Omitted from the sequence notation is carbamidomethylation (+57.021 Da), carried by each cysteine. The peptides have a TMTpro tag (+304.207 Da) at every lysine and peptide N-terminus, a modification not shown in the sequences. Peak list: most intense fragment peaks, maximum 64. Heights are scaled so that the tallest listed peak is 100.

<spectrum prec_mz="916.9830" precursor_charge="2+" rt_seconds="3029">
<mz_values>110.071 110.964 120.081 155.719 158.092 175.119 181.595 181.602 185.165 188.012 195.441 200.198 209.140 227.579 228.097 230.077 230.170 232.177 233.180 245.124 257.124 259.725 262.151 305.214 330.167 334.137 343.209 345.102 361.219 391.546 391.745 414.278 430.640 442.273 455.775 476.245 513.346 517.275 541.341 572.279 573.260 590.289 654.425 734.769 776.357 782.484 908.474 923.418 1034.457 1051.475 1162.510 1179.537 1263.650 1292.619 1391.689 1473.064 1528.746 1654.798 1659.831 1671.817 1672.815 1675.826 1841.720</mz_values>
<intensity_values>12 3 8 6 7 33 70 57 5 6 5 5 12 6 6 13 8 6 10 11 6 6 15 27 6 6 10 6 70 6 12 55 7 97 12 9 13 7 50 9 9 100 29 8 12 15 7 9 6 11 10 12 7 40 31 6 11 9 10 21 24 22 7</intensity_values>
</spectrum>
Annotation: y1 (175.119), y2 (262.151), y3 (361.219), y4 (476.245), y5 (590.289), y7 (776.357), y8 (923.418), y9 (1051.475), y10 (1179.537), y11 (1292.619), y12 (1391.689), b1 (442.273), b2 (541.341), b3 (654.425), b4 (782.484), y1-NH3 (158.092), y2-NH3 (245.124), y3-H2O (343.209), y5-H2O (572.279), y5-NH3 (573.260), y9-NH3 (1034.457), y10-NH3 (1162.510), a1 (414.278), a2 (513.346), prec-NH3 2+ (908.474), internal DN (230.077), internal QQ (257.124), internal FAD (334.137), internal DND (345.102), internal LQQF (517.275), H immonium (110.071), F immonium (120.081), cleaved tag (305.214)
Top hit: HVLQQFADNDVSR, probability 0.99
Theoretical neutral mass: 1831.9501 Da | Mass error: +0.7 ppm | Matched intensity: 67% | Backbone bonds with an ion: 11 of 12 | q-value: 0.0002 | Source protein: Peroxisomal multifunctional enzyme type 2 (Hsd17b4, P51660) | Taxon: Mus musculus | Observed mass: 1831.951 Da | Residues whose order the peaks leave open: A7-D8

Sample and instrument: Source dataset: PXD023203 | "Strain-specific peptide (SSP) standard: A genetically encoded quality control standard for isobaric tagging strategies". Biological source: Mus musculus. Recorded for this sample: material: liver; mixed channels: liver from 8 mouse strains (129S1/SvImJ, A/J, C57BL/6J, CAST/EiJ, NOD/ShiLtJ, NZO/HlLtJ, PWK/PhJ, WSB/EiJ). The protease used was trypsin. The measurements used Orbitrap Eclipse as the mass spectrometer and HCD for fragmentation.